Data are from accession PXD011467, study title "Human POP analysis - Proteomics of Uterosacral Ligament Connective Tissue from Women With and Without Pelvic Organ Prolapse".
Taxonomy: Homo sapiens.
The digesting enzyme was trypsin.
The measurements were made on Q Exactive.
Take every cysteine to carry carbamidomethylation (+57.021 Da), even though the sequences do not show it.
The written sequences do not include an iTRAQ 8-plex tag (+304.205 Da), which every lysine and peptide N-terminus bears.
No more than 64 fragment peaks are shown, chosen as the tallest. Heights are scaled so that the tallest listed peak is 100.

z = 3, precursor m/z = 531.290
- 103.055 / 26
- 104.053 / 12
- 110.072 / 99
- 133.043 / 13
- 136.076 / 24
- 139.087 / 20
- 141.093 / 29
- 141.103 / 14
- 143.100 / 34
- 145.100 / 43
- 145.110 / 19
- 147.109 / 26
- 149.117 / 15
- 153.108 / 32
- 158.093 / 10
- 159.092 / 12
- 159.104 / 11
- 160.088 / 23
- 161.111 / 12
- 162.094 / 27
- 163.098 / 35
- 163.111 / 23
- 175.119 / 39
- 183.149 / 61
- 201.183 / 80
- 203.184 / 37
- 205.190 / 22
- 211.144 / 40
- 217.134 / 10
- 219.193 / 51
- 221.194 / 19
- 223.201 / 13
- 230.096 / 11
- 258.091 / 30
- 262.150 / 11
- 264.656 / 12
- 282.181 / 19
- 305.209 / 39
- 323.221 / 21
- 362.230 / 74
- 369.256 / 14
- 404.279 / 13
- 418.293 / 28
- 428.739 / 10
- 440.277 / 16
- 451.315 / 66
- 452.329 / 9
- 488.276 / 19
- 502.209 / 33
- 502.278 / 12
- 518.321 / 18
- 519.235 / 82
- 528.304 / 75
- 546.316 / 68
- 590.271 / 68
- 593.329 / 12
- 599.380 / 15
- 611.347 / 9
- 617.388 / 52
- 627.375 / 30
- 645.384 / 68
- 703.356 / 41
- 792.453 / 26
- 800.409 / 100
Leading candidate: GPSVFPLAPCSR (prob. 99%)
Modified residues: only the fixed ones; Molecular formula: C64[13C]7H114N19[15N]O19S; Theoretical neutral mass: 1590.8495 Da; Matched intensity: 41%; Backbone bonds with an ion: 9 of 11; Measured neutral mass: 1590.848 Da; Residues the ladder does not order: P2-S3, P9-C10
Fragment ions: y1+ at 175.119 | y2+ at 262.150 | y4+ at 519.235 | y5+ at 590.271 | y6+ at 703.356 | y7+ at 800.409 | b1+ at 362.230 | b3+ at 546.316 | b4+ at 645.384 | b5+ at 792.453 | y1-NH3+ at 158.093 | y4-NH3+ at 502.209 | b3-H2O+ at 528.304 | b4-H2O+ at 627.375 | a3+ at 518.321 | a4+ at 617.388 | int. PLA at 282.181 | immonium C(cam) at 133.043